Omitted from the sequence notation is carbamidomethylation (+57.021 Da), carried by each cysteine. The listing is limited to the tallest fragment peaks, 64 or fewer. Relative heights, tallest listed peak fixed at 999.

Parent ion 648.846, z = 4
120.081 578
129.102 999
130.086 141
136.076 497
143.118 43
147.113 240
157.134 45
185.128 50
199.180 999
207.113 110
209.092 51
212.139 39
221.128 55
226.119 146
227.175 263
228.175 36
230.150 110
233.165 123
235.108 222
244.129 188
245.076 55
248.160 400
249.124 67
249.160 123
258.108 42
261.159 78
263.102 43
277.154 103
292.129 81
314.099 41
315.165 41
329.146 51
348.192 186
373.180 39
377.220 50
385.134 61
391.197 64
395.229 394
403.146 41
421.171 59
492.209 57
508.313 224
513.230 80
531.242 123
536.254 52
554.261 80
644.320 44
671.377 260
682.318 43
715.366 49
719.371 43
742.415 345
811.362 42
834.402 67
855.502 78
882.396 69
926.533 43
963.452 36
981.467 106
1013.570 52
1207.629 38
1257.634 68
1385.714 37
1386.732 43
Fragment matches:
- y(1)+ +K, 147.113
- y(2)+ +T, 248.160
- y(3)+ +F, 395.229
- y(4)+ +L, 508.313
- y(5)+ +Y, 671.377
- y(6)+ +A, 742.415
- y(7)+ +I, 855.502
- y(8)+ +A, 926.533
- y(9)+ +S, 1013.570
- y(11)+ +DE, 1257.634
- b(2)+ +II, 227.175
- b(10)+, 1207.629
- y(1)-H2O+, 129.102
- y(1)-NH3+, 130.086
- y(2)-H2O+, 230.150
- y(3)-H2O+, 377.220
- a(2)+, 199.180
- internal-AI-CO, 157.134
- internal-AI, 185.128
- internal-AY-CO, 207.113
- internal-FT-CO, 221.128
- internal-IF-CO, 233.165
- internal-AY, 235.108
- internal-DK, 244.129
- internal-DE, 245.076
- internal-FT, 249.124
- internal-YL-CO, 249.160
- internal-QE, 258.108
- internal-IF, 261.159
- internal-FD, 263.102
- internal-YL, 277.154
- internal-YQ, 292.129
- internal-QEA, 329.146
- internal-IAY, 348.192
- internal-FDK, 391.197
- internal-DESA, 403.146
- internal-YQE, 421.171
- internal-YQEA, 492.209
- internal-FDKY, 554.261
- F immonium, 120.081
- Y immonium, 136.076
Suggested sequence: IIFDKYQEAVKDESAIAYLFTK
Confidence in the match: 0.99
Modified residues: none
Explained intensity: 85%
Bonds covered: 12 of 21
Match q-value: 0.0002
Precursor neutral mass: 2591.355 Da

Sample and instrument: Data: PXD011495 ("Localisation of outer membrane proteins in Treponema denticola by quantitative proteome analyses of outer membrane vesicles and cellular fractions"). Sample: Treponema denticola ATCC 35405. Sample details: strain: ATCC 35405. The protein sample was treated with trypsin for digestion. Run on Q Exactive.